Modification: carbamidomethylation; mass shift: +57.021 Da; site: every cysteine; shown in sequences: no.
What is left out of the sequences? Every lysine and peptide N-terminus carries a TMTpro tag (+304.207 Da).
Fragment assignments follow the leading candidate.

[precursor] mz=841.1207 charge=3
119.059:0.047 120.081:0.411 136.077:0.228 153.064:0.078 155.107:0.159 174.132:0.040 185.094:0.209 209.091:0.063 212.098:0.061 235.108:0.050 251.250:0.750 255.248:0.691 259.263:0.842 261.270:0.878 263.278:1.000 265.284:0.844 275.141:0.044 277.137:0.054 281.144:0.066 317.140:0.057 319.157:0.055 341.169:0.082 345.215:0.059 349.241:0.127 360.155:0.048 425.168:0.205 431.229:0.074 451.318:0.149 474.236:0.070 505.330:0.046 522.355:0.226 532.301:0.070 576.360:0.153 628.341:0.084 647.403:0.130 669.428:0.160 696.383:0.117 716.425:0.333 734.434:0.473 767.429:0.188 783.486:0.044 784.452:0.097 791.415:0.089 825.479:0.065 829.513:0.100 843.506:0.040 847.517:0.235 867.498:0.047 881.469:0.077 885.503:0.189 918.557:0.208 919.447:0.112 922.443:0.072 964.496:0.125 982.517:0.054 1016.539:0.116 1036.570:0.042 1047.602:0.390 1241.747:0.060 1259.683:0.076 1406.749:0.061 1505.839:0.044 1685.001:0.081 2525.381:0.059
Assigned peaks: {"y_1": 451.318, "y_2": 522.355, "y_3": 669.428, "y_4": 784.452, "y_5": 885.503, "y_6": 1016.539, "b_2": 505.330, "b_3": 576.360, "b_4": 647.403, "b_5": 734.434, "b_6": 847.517, "b_7": 918.557, "b_8": 1047.602, "b_10": 1259.683, "b_11": 1406.749, "b_12": 1505.839, "y_4-NH3": 767.429, "y_5-H2O": 867.498, "y_15-H2O++": 964.496, "b_5-H2O": 716.425, "b_6-H2O": 829.513, "int. PDF": 360.155, "immonium F": 120.081}
What it could be:
1) SLAASLAEPDFVMTDFAK | 99%
PTMs: only the fixed ones
Theoretical neutral mass: 2520.3431 Da
Explained intensity: 34%
Backbone bonds with an ion: 15 of 17
Observed mass: 2520.340 Da
Order not fixed by the main ion series: S1-L2, P9-D10

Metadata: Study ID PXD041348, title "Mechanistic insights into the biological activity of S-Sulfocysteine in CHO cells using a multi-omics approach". Sample source (organism): Cricetulus griseus. Conditions of this sample: run type: fraction series; strain: CHO-K1 GS; material: cells; extract: tryptic peptides, high pH reversed-phase fraction; fraction: fraction 3. Proteins were subjected to digestion with trypsin. What were the spectra measured on? timsTOF Pro.